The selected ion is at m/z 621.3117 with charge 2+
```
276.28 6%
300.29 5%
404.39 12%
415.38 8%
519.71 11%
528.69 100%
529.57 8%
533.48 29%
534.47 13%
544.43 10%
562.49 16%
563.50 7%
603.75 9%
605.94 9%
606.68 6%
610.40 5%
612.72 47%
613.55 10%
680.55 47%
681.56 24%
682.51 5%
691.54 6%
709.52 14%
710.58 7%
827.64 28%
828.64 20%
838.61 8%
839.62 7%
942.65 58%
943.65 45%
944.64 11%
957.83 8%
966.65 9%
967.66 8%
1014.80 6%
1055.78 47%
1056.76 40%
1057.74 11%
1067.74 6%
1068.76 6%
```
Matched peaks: 276.28: y_2 +TR, 404.39: y_3 +Q, 533.48: y_4 +E, 680.55: y_5 +F, 827.64: y_6 +F, 942.65: y_7 +D, 1055.78: y_8 +I, 528.69: y_8²⁺, 300.29: b_3 +SVI, 415.38: b_4 +D, 562.49: b_5 +F, 709.52: b_6 +F, 838.61: b_7 +E, 966.65: b_8 +Q, 1067.74: b_9 +T, 544.43: b_5-H2O, 691.54: b_6-H2O, 612.72: precursor-H2O²⁺, 534.47: y_4 M+1, 563.50: b_5 M+1, 681.56: y_5 M+1, 710.58: b_6 M+1
First choice: SVIDFFEQTR (prob. 99%)
Formula: C56H84N14O18 | Monoisotopic mass: 1240.6088 Da | Cleavages seen: 8 of 9 | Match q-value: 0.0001

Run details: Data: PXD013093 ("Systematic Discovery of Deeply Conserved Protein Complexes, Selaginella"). The biological material was derived from Selaginella moellendorffii. Sample details: run type: fraction series; material: green tissue; extract: native protein extract, size exclusion chromatography; fraction: SEC fraction 26. The proteins were cleaved with trypsin. Tandem mass spectra were obtained on Orbitrap Fusion Lumos. Expect fragment mass errors of up to 0.5 m/z.